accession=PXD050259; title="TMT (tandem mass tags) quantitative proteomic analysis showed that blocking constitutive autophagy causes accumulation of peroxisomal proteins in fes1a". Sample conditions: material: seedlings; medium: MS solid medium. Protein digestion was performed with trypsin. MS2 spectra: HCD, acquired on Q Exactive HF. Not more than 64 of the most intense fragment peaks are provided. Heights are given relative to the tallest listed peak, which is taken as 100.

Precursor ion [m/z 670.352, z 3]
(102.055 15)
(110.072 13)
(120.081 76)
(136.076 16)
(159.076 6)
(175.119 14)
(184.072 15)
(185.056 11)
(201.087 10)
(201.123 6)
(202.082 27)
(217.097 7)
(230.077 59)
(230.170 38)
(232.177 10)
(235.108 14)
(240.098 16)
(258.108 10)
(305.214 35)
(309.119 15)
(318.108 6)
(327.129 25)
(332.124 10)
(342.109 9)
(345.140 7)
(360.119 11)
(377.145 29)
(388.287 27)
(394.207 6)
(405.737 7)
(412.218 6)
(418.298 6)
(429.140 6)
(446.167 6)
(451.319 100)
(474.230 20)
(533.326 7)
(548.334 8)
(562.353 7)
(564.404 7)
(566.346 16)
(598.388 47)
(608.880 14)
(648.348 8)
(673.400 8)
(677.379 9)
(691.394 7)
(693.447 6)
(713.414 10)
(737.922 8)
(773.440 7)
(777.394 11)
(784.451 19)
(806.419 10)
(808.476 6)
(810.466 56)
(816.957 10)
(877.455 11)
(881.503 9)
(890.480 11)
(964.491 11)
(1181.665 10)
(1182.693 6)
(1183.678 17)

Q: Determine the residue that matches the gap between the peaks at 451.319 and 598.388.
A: Measured gap 147.069 versus residue mass 147.068: a match to phenylalanine (F).

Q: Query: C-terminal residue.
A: Lysine, K.

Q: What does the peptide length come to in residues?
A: It contains 12 residues.

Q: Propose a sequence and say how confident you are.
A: NDFSAEEK[TMTpro]DAFK[TMTpro] - 98%

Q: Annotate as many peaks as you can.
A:
| m/z | ion |
|---|---|
| 102.055 | imm. E |
| 120.081 | imm. F |
| 159.076 | internal SA |
| 201.087 | internal AE |
| 202.082 | a2 |
| 217.097 | internal FS-H2O |
| 230.077 | b2 |
| 235.108 | internal FS |
| 305.214 | tag ion |
| 360.119 | b3-NH3 |
| 377.145 | b3 |
| 446.167 | b4-H2O |
| 451.319 | y1 |
| 548.334 | internal K[TMTpro]D |
| 562.353 | internal EK[TMTpro] |
| 598.388 | y2 |
| 608.880 | y5^2 |
| 673.400 | y6^2 |
| 677.379 | internal EK[TMTpro]D |
| 691.394 | internal EEK[TMTpro] |
| 737.922 | y7^2 |
| 773.440 | y8^2 |
| 784.451 | y4 |
| 806.419 | internal EEK[TMTpro]D |
| 816.957 | y9^2 |

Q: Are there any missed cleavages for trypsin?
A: Missed sites: 1, after K8.

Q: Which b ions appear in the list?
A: b2 and b3.

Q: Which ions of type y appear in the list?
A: y1, y2, y4, y5, y6, y7, y8 and y9.

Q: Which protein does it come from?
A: ER membrane protein complex subunit 10 (At1g65270, A0A654EWV8), residues 117 to 128; the same sequence is also encoded elsewhere (other genes: 2).